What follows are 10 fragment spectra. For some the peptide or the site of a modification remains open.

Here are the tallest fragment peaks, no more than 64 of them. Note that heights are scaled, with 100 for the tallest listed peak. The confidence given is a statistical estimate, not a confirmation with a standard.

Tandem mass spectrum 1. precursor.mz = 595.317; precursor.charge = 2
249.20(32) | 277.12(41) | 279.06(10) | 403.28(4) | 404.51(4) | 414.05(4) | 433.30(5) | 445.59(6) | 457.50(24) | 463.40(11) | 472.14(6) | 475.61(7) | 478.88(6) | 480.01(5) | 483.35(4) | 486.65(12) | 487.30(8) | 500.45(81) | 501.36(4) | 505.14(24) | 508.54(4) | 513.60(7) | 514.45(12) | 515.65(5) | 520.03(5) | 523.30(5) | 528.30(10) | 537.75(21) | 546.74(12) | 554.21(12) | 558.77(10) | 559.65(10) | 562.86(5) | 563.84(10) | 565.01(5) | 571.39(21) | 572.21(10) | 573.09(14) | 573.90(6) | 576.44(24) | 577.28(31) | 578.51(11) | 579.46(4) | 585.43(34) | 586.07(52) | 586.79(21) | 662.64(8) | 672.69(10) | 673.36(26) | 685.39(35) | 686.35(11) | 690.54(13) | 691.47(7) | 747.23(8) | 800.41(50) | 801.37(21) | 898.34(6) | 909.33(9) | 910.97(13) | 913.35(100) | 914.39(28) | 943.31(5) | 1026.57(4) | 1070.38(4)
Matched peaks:
403.28 → y4
500.45 → y5
571.39 → y6
685.39 → y7
800.41 → y8
913.35 → y9
457.50 → y9++
277.12 → b2
505.14 → b4
690.54 → b6
483.35 → y5-NH3
487.30 → b4-H2O
673.36 → b6-NH3
249.20 → a2
586.07 → precursor-H2O++
501.36 → y5 isotope
572.21 → y6 isotope
686.35 → y7 isotope
691.47 → b6 isotope
801.37 → y8 isotope
914.39 → y9 isotope
Sequences that fit:
1. YLIDNAPANAK (99%)
Elemental formula: C53H84N14O17 | Calculated monoisotopic mass: 1188.6139 Da | Backbone bonds with an ion: 6 of 10

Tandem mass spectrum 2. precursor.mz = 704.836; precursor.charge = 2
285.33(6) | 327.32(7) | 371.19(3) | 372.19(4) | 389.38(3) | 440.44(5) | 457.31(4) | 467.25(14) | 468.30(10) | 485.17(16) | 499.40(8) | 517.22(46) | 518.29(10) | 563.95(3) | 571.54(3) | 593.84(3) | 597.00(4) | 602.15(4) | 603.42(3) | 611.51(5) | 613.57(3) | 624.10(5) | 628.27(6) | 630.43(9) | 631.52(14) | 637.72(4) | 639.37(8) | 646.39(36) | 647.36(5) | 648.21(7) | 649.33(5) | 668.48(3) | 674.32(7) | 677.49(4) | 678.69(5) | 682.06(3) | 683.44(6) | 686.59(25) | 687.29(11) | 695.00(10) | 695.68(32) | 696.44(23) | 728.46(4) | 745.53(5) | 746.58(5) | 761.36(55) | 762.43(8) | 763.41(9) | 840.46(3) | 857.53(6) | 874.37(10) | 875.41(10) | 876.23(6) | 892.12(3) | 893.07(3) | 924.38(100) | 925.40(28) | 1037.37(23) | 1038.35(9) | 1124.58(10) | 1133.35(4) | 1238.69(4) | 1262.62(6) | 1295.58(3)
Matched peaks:
517.22 → y5
646.39 → y6
761.36 → y7
924.38 → y8
1037.37 → y9
1124.58 → y10
1238.69 → y11
1295.58 → y12
285.33 → b3
372.19 → b4
485.17 → b5
763.41 → b7
1133.35 → b11
1262.62 → b12
499.40 → y5-H2O
628.27 → y6-H2O
467.25 → b5-H2O
630.43 → b6-H2O
631.52 → b6-NH3
874.37 → b8-H2O
875.41 → b8-NH3
457.31 → a5
695.68 → precursor-H2O++
518.29 → y5 isotope
647.36 → y6 isotope
762.43 → y7 isotope
876.23 → b8-NH3 isotope
925.40 → y8 isotope
1038.35 → y9 isotope
Sequences that fit:
1. IGNSLYDEPGSEK (99%)
Elemental formula: C60H93N15O24 | Calculated monoisotopic mass: 1407.6518 Da | Backbone bonds with an ion: 10 of 12

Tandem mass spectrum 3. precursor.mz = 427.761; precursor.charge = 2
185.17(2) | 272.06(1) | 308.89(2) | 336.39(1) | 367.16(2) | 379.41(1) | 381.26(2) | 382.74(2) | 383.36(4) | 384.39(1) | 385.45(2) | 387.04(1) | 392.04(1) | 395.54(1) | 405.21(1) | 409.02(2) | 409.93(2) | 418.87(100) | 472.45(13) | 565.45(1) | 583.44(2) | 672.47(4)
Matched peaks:
383.36 → y3
385.45 → b4
472.45 → b5
418.87 → precursor-H2O++
384.39 → y3 isotope
Sequences that fit:
1. LTAVSVHK (65%)

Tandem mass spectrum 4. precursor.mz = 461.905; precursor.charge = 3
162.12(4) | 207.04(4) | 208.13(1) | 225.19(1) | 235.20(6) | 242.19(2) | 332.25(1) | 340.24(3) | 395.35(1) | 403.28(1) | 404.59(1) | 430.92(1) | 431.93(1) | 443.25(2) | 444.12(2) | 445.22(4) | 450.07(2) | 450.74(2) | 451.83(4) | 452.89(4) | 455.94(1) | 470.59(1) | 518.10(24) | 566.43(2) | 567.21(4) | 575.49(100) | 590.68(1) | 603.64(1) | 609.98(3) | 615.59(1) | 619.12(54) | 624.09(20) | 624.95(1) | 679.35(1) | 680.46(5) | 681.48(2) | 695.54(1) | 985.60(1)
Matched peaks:
518.10 → y9++
575.49 → y10++
235.20 → b2
566.43 → y10-H2O++
609.98 → y11-H2O++
207.04 → a2
619.12 → y11++ or b11++
Sequences that fit:
1. FSDDRPVAYVSK (90%)
Elemental formula: C62H94N16O20 | Calculated monoisotopic mass: 1382.6830 Da | Backbone bonds with an ion: 2 of 11

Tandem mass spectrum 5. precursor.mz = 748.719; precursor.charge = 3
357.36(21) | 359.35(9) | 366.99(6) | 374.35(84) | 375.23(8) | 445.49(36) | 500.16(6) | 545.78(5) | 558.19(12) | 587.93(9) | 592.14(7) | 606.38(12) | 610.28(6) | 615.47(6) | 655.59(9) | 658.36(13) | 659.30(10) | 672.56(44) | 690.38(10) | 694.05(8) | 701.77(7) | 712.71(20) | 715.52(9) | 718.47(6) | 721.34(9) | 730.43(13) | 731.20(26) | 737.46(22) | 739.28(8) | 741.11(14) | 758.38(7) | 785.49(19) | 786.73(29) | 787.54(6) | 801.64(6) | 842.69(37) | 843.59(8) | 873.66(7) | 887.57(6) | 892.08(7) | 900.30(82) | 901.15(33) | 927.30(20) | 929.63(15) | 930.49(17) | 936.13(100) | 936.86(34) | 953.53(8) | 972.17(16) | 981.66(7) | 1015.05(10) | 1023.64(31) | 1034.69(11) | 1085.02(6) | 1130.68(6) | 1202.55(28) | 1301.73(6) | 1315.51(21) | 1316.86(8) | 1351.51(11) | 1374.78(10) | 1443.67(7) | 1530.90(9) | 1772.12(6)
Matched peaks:
374.35 → y3
445.49 → y4
672.56 → y6
785.49 → y7
842.69 → y8
929.63 → y9
930.49 → y19++
1023.64 → y21++
500.16 → b5
715.52 → b8
887.57 → b10
1202.55 → b13
1315.51 → b14
658.36 → b14++
900.30 → b19++
936.13 → b20++
655.59 → y6-NH3
927.30 → b20-H2O++
357.36 → y3-NH3 or a4
786.73 → b9 or b17++
375.23 → y3 isotope
843.59 → y8 isotope
Sequences that fit:
1. VVADDGSAATSDIISGINLAAQR (99%)
Elemental formula: C93H158N28O36 | Calculated monoisotopic mass: 2243.1394 Da | Backbone bonds with an ion: 12 of 22

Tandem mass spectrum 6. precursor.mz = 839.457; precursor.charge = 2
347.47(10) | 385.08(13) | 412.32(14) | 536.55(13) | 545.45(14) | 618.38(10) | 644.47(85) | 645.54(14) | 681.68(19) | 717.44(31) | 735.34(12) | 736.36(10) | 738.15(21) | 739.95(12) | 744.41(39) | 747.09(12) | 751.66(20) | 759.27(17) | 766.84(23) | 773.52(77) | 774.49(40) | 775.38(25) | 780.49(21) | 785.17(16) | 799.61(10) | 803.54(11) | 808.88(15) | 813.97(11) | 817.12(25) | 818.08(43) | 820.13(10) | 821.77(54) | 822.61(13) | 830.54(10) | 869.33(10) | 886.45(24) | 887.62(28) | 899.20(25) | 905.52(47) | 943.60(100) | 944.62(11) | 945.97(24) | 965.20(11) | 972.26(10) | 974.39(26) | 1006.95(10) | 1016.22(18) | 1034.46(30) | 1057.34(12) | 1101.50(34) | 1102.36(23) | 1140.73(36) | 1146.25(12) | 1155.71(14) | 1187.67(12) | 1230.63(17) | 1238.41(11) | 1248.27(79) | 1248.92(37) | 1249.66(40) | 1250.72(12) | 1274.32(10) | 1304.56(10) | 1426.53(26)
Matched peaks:
347.47 → y3
644.47 → y6
773.52 → y7
886.45 → y8
943.60 → y9
1101.50 → y11
1248.92 → y12
735.34 → b8
905.52 → b10
1034.46 → b11
1230.63 → y12-H2O
412.32 → b5-H2O
717.44 → b8-H2O
887.62 → b10-H2O
830.54 → precursor-H2O++
645.54 → y6 isotope
774.49 → y7 isotope
944.62 → y9 isotope
1102.36 → y11 isotope
Sequences that fit:
1. SGVSVFGTGIEPSLLSK (99%)
Elemental formula: C75H124N18O25 | Calculated monoisotopic mass: 1676.8985 Da | Backbone bonds with an ion: 7 of 16

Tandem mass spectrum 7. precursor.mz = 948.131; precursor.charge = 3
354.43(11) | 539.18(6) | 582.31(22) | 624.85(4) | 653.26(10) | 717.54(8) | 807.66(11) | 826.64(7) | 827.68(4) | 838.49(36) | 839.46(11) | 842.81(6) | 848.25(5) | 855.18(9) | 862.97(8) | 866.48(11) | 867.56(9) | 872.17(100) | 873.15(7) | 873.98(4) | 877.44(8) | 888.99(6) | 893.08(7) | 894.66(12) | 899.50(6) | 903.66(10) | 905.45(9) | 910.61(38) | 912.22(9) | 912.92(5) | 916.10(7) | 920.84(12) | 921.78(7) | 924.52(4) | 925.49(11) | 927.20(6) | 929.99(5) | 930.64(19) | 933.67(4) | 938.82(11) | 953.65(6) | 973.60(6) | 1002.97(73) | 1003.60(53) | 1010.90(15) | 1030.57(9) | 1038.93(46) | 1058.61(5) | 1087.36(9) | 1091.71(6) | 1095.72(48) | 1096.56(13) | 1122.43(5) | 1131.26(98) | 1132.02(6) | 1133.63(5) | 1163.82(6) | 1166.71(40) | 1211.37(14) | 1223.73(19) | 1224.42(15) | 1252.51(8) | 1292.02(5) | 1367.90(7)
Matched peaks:
1367.90 → y13
953.65 → y19++
1002.97 → y20++
1038.93 → y21++
1095.72 → y22++
1131.26 → y23++
1166.71 → y24++
1223.73 → y25++
872.17 → y27+++
910.61 → y28+++
582.31 → b6
653.26 → b7
838.49 → b9
1133.63 → b12
839.46 → b9 isotope
Sequences that fit:
1. (+42.01)-ADPANAANAVPVVDGAVSTQAADEQPGHK (90%)
Elemental formula: C119H188N36O45 | Calculated monoisotopic mass: 2841.3529 Da | Backbone bonds with an ion: 11 of 28

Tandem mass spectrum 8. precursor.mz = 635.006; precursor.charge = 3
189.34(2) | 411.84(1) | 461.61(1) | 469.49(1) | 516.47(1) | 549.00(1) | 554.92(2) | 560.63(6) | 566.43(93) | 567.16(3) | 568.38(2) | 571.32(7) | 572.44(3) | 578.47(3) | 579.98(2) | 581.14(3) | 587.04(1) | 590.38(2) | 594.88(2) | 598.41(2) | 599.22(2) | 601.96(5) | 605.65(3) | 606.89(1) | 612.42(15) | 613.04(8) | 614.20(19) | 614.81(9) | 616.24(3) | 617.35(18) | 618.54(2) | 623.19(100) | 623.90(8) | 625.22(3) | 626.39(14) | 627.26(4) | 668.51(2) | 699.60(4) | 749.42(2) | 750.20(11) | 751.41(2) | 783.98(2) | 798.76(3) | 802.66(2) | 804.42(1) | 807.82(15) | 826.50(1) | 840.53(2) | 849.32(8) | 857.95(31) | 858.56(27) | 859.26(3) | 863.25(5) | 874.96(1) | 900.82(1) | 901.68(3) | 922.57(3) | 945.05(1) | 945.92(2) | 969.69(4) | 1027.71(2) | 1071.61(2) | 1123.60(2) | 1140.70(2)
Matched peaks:
749.42 → y7
699.60 → y13++
750.20 → y14++
807.82 → y15++
857.95 → y16++
901.68 → y17++
626.39 → y12-H2O++
566.43 → y16-H2O+++
616.24 → b6-H2O
617.35 → b6-NH3
849.32 → y16-H2O++ or y16-NH3++
618.54 → b6-NH3 isotope
Sequences that fit:
1. TSTDTQPARPVFTVTPGK (99%)
Elemental formula: C83H135N23O28 | Calculated monoisotopic mass: 1901.9847 Da | Backbone bonds with an ion: 6 of 17

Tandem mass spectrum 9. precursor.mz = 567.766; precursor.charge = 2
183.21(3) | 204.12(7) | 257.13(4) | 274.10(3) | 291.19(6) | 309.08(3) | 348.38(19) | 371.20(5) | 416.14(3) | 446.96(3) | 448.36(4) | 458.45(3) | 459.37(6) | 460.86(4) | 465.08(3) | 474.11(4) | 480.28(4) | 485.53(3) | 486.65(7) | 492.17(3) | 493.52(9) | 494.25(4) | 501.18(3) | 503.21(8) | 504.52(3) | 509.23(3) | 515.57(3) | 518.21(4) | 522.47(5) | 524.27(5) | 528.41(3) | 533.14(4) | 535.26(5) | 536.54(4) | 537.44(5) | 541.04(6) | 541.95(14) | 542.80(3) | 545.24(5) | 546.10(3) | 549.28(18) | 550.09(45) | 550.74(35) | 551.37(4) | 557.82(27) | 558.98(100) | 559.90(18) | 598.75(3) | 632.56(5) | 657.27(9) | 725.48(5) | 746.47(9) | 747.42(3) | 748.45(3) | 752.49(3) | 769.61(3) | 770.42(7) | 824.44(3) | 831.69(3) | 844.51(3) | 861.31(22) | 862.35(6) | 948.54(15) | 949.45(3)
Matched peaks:
204.12 → y2
291.19 → y3
348.38 → y4
518.21 → y6
746.47 → y8
861.31 → y9
948.54 → y10
503.21 → b4
371.20 → b3-H2O
657.27 → b6-NH3
770.42 → b7-NH3
558.98 → precursor-H2O++
747.42 → y8 isotope
862.35 → y9 isotope
949.45 → y10 isotope
Sequences that fit:
1. WSDNNGLGSGK (99%)
Elemental formula: C47H71N15O18 | Calculated monoisotopic mass: 1133.5102 Da | Backbone bonds with an ion: 8 of 10

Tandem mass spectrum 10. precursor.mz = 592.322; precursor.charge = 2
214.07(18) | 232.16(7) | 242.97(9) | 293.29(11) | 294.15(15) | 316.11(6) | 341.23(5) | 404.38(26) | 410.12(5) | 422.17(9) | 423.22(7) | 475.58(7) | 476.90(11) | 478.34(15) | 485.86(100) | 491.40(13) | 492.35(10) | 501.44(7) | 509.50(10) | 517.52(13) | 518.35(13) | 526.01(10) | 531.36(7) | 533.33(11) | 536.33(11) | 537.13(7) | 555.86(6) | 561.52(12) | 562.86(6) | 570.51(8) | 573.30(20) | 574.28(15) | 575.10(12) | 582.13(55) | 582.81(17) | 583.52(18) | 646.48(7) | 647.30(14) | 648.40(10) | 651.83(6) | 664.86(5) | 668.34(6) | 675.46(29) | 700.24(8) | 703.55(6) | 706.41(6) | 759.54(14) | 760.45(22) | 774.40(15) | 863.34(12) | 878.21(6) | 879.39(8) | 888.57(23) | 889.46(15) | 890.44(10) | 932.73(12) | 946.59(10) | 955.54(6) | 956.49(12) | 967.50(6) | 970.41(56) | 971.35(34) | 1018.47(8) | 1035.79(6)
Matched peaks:
533.33 → y5
675.46 → y7
774.40 → y8
970.41 → y10
485.86 → y10++
214.07 → b2
410.12 → b4
509.50 → b5
316.11 → y3-NH3
293.29 → b3-H2O
294.15 → b3-NH3
491.40 → b5-H2O
583.52 → precursor-H2O++
971.35 → y10 isotope
Sequences that fit:
1. VNPVVAAAEDAK (90%)
Elemental formula: C51H86N14O18 | Calculated monoisotopic mass: 1182.6245 Da | Backbone bonds with an ion: 4 of 11

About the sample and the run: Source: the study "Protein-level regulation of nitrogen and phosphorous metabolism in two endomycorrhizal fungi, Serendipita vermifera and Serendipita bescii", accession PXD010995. The analysed material came from Serendipita vermifera MAFF 305830. The sample was digested using trypsin. Fragment m/z values are accurate only to about 0.5.